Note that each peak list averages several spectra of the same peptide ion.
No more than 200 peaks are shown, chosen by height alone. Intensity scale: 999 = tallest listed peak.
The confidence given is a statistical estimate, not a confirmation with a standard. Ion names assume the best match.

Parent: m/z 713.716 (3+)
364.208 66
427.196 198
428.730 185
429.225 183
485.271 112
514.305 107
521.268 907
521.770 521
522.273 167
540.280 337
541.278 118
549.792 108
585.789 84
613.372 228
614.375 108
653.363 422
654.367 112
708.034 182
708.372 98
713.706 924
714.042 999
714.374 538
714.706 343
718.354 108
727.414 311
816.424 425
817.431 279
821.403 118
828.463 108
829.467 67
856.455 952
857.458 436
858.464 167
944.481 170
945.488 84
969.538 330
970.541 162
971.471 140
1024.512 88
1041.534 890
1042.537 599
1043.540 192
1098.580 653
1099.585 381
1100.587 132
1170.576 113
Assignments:
714.042	precursor+++ M+1
856.455	b7
713.706	precursor+++
521.268	y8++
1041.534	y8
1098.580	b9
1042.537	y8 M+1
714.374	precursor+++ M+2
521.770	y8++ M+1
857.458	b7 M+1
816.424	y6
653.363	y5
1099.585	b9 M+1
714.706	precursor+++ M+3
540.280	y4
969.538	b8
727.414	b6
817.431	y6 M+1
613.372	b5
427.196	y3
1043.540	y8 M+2
428.730	b7++
429.225	b7++ M+1
708.034	precursor-NH3+++
944.481	y7
858.464	b7 M+2
522.273	y4-H2O
970.541	b8 M+1
1100.587	b9 M+2
541.278	y4 M+1
1170.576	y9
654.367	y5 M+1
485.271	b8++
549.792	b9++
614.375	b5 M+1
828.463	a7
514.305	b4
708.372	precursor-NH3+++ M+1
1024.512	y8-NH3
585.789	y9++
945.488	y7 M+1
829.467	a7 M+1
364.208	b6++
Peptide matches:
1. RPFLVNELEPQYLLHDR - 99%
Order taken from the database: R1-L4, H15-R17

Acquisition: Taxon: Zea mays. These are CID spectra.